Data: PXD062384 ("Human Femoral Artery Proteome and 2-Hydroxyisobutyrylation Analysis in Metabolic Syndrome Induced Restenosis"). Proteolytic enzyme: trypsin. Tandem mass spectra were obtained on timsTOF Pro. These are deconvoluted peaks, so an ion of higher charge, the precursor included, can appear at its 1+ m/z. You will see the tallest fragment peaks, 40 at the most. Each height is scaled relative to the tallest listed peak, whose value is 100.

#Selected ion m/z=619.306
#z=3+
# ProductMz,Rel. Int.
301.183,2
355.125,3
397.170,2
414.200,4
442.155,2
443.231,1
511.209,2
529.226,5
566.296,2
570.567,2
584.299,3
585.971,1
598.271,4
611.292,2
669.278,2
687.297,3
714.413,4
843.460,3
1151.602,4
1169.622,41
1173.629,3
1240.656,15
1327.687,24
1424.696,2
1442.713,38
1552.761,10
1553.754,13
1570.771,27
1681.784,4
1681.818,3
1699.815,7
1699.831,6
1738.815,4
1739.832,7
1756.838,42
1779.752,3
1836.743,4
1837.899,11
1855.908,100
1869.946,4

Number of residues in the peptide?
The peptide is 18 residues long.

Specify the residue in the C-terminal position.
Lysine, symbol K.

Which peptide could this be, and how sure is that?
VGEQDSAPTQEKPTSPGK
Chance of being right: 0.99

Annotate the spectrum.
| m/z | ion |
|---|---|
| 397.17 | b4-NH3 |
| 414.20 | b4 |
| 529.23 | b5 |
| 687.30 | b7 |
| 714.41 | y7 |
| 843.46 | y8 |
| 1151.60 | y11-H2O |
| 1169.62 | y11 |
| 1240.66 | y12 |
| 1327.69 | y13 |
| 1424.70 | y14-H2O |
| 1442.71 | y14 |
| 1552.76 | y15-H2O |
| 1553.75 | y15-NH3 |
| 1570.77 | y15 |
| 1681.82 | y16-H2O |
| 1699.82 | y16 |
| 1738.82 | y17-H2O |
| 1739.83 | y17-H2O M+1 |
| 1756.84 | y17 |
| 1855.91 | precursor |

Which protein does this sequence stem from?
Sorbin and SH3 domain-containing protein 1 (SORBS1, Q9BX66), residues 336 to 353.

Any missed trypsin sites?
No.